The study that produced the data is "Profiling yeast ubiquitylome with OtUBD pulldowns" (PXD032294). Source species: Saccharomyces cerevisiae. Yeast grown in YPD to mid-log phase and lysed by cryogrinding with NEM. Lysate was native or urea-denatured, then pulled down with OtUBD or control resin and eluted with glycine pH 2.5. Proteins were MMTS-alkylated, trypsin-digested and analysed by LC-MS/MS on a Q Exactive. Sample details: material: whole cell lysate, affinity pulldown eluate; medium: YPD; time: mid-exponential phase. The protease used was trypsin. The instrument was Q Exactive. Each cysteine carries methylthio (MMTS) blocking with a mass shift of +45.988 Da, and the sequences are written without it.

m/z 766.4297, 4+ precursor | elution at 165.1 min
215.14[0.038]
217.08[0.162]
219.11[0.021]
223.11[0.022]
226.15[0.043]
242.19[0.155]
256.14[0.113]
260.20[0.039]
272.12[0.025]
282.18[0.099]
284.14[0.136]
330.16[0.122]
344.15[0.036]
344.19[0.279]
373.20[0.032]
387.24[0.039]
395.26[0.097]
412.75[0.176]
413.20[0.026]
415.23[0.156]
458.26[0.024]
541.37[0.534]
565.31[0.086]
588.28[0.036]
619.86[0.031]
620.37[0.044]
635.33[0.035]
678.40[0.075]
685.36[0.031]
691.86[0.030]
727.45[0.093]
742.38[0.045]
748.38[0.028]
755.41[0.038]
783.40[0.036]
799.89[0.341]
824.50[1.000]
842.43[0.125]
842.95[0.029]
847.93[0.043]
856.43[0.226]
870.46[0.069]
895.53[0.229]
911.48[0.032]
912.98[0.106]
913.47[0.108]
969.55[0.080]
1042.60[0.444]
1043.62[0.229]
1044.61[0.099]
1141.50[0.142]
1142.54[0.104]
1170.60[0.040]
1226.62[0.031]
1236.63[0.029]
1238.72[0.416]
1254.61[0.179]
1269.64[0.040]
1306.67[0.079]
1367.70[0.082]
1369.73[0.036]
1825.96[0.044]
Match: SELKPSLDKGDVVDDIIPVFAPWPALLK
Conf.: strong, 90%
Modified residues: none
Precursor error: +5.1 ppm
Cleavages seen: 17 of 27
From protein: Ribosome quality control complex subunit 2 (RQC2, Q12532)
Taxon: Saccharomyces cerevisiae
Neutral mass: 3061.690 Da
Residues whose order the peaks leave open: S1-E2, P5-L7, K9-D11, V13-D14, P18-V19, P24-L26, L27-K28
Fragment matches: 217.08: b2, 226.15: KP internal, 242.19: y2-H2O, 256.14: PW-CO internal, 260.20: y2, 272.12: GDV internal, 282.18: PAL internal, 284.14: PW internal, 330.16: b3, 344.19: PVF internal, 395.26: PALL internal, 412.75: y7²⁺, 413.20: PSLD internal, 415.23: PVFA internal, 458.26: b4, 541.37: y5, 565.31: PWPAL internal, 619.86: y11²⁺, 635.33: b12²⁺, 727.45: y6, 742.38: b14²⁺, 755.41: b7, 799.89: b15²⁺, 824.50: y7, 847.93: b16-NH3²⁺, 856.43: b16²⁺, 870.46: b8, 895.53: y8, 912.98: b17²⁺, 1042.60: y9, 1170.60: b11, 1238.72: y11, 1269.64: b12